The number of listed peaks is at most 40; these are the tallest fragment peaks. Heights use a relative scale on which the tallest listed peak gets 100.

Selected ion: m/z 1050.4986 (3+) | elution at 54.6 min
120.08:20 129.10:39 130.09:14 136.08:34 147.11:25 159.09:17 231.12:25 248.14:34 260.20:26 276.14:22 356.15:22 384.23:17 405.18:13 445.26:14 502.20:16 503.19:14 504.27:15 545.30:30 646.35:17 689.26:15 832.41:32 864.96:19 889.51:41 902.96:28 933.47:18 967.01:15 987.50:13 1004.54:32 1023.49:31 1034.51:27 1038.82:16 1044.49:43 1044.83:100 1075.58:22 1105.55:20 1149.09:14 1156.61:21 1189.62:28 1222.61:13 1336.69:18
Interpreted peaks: 147.11 [y1] | 260.20 [y2] | 504.27 [y4] | 889.51 [y8] | 445.26 [y8 2+] | 1004.54 [y9] | 1075.58 [y10] | 1189.62 [y11] | 1336.69 [y12] | 902.96 [y16 2+] | 967.01 [y17 2+] | 1149.09 [y20 2+] | 1222.61 [y21 2+] | 276.14 [b2] | 405.18 [b3] | 129.10 [y1-H2O] | 130.09 [y1-NH3] | 502.20 [b4-H2O] | 503.19 [b4-NH3] | 689.26 [b5-NH3] | 248.14 [a2] | 1044.49 [p-H2O 3+] | 1044.83 [p-NH3 3+] | 356.15 [internal PEE] | 120.08 [immonium F] | 136.08 [immonium Y] | 159.09 [immonium W]
ID: QFEDWM[Oxidation]NSYKPEELFNADGSLKDELK
How sure: firm
Chemical formula: C140H205N33O48S; Theoretical neutral mass: 3148.4335 Da; Explained intensity: 71%; Bond coverage: 14 of 25

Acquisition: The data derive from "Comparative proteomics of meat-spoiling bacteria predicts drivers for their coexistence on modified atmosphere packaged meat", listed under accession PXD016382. Experimental condition: material: bacterial cells; medium: meat simulation medium; time: exponential growth phase. For digestion, trypsin was used. MS/MS on Q Exactive HF-X, fragmentation by HCD.